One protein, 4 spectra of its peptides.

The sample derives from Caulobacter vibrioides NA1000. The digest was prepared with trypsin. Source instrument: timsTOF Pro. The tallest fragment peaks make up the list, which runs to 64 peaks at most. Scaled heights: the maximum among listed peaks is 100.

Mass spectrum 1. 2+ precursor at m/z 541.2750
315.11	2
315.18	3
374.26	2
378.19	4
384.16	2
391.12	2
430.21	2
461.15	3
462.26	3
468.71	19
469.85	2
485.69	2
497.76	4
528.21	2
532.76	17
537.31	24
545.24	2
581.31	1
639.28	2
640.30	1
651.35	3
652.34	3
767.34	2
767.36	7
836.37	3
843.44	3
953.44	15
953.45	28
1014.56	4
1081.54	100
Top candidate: KWDDYRAK (99%)
Peak assignments: 537.31 y4 | 652.34 y5 +D | 767.36 y6 +D | 953.45 y7 +W | 315.18 b2 +KW | 430.21 b3 +D | 545.24 b4 +D | 468.71 y7-NH3 2+ | 528.21 b4-NH3 | 532.76 precursor-NH3 2+ | 1081.54 precursor

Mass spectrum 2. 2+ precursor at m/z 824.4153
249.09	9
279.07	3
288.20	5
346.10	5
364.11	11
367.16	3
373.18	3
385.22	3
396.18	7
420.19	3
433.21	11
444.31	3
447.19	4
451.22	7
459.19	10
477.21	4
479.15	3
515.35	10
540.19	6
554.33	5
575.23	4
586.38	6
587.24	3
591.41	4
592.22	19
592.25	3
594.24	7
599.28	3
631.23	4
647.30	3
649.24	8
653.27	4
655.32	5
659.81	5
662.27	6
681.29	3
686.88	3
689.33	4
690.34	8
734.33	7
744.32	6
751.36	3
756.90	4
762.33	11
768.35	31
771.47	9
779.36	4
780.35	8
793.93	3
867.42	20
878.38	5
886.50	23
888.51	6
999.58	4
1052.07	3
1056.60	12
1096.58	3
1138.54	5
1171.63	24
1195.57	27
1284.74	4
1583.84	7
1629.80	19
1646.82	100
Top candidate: M[Oxidation]ESLDGIDANAAILAK (99%)
Peak assignments: 444.31 y4 | 515.35 y5 +A | 586.38 y6 +A | 771.47 y8 +AN | 886.50 y9 +D | 999.58 y10 +I | 1056.60 y11 +G | 1171.63 y12 +D | 364.11 b3 +M[Oxidation]ES | 592.22 b5 +LD | 649.24 b6 +G | 762.33 b7 +I | 346.10 b3-H2O | 459.19 b4-H2O | 631.23 b6-H2O | 744.32 b7-H2O | 249.09 a2 | 734.33 a7

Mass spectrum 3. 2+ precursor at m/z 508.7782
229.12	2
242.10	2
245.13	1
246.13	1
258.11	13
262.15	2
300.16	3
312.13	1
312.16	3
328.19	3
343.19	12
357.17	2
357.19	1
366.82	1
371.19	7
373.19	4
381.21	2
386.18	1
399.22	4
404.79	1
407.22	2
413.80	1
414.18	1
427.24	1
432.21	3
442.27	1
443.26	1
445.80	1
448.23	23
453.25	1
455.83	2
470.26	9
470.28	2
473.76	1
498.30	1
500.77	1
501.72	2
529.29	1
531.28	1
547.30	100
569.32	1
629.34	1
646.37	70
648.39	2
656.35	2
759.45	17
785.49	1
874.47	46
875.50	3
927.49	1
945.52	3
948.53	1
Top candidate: AADLVVWSR (99%)
Peak assignments: 262.15 y2 +SR | 448.23 y3 +W | 547.30 y4 +V | 646.37 y5 +V | 759.45 y6 +L | 874.47 y7 +D | 945.52 y8 +A | 258.11 b3 +AAD | 371.19 b4 +L | 470.26 b5 +V | 569.32 b6 +V | 245.13 y2-NH3 | 529.29 y4-H2O | 629.34 y5-NH3 | 927.49 y8-H2O | 343.19 a4 | 229.12 internal DL | 300.16 internal ADL | 328.19 internal DLV | 373.19 internal VWS | 399.22 internal ADLV

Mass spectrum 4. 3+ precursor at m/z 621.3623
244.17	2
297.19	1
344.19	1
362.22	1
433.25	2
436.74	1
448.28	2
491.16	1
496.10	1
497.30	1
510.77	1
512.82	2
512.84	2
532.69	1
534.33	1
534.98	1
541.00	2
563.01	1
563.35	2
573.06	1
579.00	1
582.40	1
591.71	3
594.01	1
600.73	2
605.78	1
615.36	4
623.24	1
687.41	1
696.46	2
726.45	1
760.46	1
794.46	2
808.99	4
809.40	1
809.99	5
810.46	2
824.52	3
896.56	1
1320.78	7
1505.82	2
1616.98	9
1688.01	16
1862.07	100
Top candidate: SSAPAKPAEKAEIKPLPK (99%)
Peak assignments: 244.17 y2 +PK | 582.40 y5 +KPL | 824.52 y7 +EI | 448.28 y8 2+ +A | 1320.78 y12 | 760.46 y14 2+ +AK | 1616.98 y15 +P | 808.99 y15 2+ | 1688.01 y16 +A | 1505.82 b15 | 510.77 b11-H2O 2+ | 615.36 precursor-H2O 3+ | 1862.07 precursor | 297.19 internal PAK

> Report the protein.
Imidazolonepropionase related amidohydrolase (CCNA_02050, A0A0H3C824).

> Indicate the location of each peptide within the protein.
SSAPAKPAEKAEIKPLPK (32-49), KWDDYRAK (261-268), MESLDGIDANAAILAK (355-370), AADLVVWSR (437-445).

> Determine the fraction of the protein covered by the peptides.
Coverage by residue: 51 of 489 (10%).